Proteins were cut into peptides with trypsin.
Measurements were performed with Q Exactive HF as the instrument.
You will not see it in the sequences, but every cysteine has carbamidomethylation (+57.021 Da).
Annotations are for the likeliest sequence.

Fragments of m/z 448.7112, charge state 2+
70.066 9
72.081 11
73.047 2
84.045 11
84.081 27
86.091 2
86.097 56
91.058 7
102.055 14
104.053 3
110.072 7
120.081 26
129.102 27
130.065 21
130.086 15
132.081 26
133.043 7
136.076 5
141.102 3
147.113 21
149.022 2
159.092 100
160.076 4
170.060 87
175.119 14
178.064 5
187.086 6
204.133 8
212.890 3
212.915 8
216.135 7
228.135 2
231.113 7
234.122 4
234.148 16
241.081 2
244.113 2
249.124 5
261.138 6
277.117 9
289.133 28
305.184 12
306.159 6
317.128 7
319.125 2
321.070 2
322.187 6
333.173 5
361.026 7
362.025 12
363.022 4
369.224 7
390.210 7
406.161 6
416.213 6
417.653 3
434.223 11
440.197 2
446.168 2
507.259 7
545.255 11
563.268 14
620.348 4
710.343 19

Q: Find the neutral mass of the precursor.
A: With 1.00728 as the proton mass, (m/z − 1.00728) × 2 = 895.408 Da.

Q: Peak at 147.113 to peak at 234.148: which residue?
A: They sit 87.035 apart, and that matches serine (S) (residue mass 87.032).

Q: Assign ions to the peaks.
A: immonium W 159.092; immonium K-NH3 84.081; y1-H2O 129.102; immonium F 120.081; y1 147.113; y6 710.343; y2 234.148; y1-NH3 130.086; immonium E 102.055; y5 563.268; y3 305.184; y5-H2O 545.255; immonium E-H2O 84.045; y4 434.223; y2-H2O 216.135; y4-H2O 416.213; a2 306.159; internal-FEE 406.161; p-NH3++ 440.197

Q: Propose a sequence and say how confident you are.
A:
* WFEEASK	almost certain

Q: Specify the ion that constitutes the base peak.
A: m/z 159.092 represents immonium W, namely the immonium ion of tryptophan.

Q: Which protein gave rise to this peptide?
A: Ferritin (DPMN_167929, A0A9D4IZ26), residues 64 to 70.